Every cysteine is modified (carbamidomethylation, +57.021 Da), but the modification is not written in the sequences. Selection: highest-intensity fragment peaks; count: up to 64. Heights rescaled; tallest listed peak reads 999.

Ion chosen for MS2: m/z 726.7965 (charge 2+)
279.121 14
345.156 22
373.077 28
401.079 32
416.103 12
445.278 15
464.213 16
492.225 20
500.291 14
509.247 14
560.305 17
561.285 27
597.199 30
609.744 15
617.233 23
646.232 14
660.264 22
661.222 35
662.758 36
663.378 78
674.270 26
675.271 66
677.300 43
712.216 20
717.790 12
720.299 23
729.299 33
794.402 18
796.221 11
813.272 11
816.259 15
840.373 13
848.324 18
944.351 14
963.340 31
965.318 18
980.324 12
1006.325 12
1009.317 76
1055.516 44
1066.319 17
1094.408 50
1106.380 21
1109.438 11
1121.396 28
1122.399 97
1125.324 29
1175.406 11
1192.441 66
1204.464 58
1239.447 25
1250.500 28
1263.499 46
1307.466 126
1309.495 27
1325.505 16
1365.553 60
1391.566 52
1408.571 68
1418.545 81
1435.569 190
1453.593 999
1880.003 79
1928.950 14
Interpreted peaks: b3 = 345.156, y4 = 445.278, b4 = 492.225, b6 = 677.300, p-18^2 = 717.790, b7 = 840.373, y8-17 = 944.351, b9 = 1121.396, b10-17 = 1175.406, b10 = 1192.441, y10 = 1239.447
Proposed peptide: NVMFNAYDIANK and an iron(III) ion in place of three protons (+52.911 Da), position not fixed by the fragments (tentative, 40%)

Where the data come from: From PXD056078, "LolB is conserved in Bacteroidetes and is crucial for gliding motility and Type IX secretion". The sample was prepared from Flavobacterium johnsoniae. Protein digestion was performed with trypsin. MS used: timsTOF Pro.